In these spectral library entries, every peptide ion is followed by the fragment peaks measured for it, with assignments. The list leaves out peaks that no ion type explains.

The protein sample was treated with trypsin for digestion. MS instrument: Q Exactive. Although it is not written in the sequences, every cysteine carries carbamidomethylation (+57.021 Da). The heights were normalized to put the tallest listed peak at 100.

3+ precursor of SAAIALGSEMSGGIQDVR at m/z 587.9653
131.081 1 a2
159.076 2 b2
175.118 1 y1
230.113 4 b3
274.187 16 y2
343.201 2 b4
389.216 2 y3
396.225 2 b5-H2O
414.237 5 b5
517.273 17 y4
687.378 16 y6
744.401 57 y7
831.431 100 y8
962.471 50 y9
1235.562 15 y12
Confidence: high

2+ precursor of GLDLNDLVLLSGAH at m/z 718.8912
110.071 3 imm H
143.118 5 a2
156.076 13 y1
171.112 18 b2
201.123 8 int. LS
284.133 20 y3
286.139 48 b3
371.167 45 y4
484.249 36 y5
597.334 100 y6
696.396 67 y7
Confidence: high

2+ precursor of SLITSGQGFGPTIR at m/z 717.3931
173.129 3 a2
201.123 7 b2
215.139 1 int. IT
314.206 3 b3
543.325 10 y5
747.411 38 y7
875.468 11 y8
932.483 69 y9
1019.517 68 y10
1120.557 100 y11
Confidence: high